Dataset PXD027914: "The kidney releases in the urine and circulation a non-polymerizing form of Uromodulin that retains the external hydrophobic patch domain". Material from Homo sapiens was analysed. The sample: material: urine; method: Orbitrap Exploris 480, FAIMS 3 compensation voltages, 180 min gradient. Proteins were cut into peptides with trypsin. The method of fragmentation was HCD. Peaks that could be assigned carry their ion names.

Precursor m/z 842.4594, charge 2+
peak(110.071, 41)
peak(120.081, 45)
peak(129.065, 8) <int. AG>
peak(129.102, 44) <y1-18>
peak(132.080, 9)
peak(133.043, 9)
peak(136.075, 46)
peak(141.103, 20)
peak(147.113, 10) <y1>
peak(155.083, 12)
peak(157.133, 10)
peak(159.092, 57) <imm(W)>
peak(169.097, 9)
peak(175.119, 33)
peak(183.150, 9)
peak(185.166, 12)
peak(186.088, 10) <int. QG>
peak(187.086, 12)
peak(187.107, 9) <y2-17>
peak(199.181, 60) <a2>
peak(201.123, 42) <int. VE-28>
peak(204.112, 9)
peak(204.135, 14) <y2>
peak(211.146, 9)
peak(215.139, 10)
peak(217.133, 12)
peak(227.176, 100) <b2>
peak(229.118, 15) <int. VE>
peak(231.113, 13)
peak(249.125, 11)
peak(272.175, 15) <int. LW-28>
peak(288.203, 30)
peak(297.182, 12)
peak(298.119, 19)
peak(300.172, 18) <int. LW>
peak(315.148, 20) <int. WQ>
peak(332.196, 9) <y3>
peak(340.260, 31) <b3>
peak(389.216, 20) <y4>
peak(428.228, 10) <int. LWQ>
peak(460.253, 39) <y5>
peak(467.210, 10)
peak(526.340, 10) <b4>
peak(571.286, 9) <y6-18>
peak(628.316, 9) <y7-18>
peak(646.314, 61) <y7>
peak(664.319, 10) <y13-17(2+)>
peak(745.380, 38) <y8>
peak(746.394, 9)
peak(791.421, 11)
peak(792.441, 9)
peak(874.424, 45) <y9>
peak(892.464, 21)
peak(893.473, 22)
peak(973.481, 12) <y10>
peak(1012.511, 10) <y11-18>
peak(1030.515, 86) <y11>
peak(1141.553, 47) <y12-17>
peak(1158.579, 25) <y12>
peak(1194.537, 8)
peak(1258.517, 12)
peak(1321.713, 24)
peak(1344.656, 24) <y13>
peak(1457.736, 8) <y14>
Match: LLLWQGVEVGEAGQGK
Confidence: 99%
Not ruled out: none in contention
Calculated monoisotopic mass: 1682.8992 Da | Mass error: +3.0 ppm | Bond coverage: 13 of 15 | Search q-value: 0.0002 | From protein: Basement membrane-specific heparan sulfate proteoglycan core protein (HSPG2, P98160) | Protein positions: 4242-4257 | Neutral mass: 1682.904 Da | Order not fixed by the main ion series: G10-E11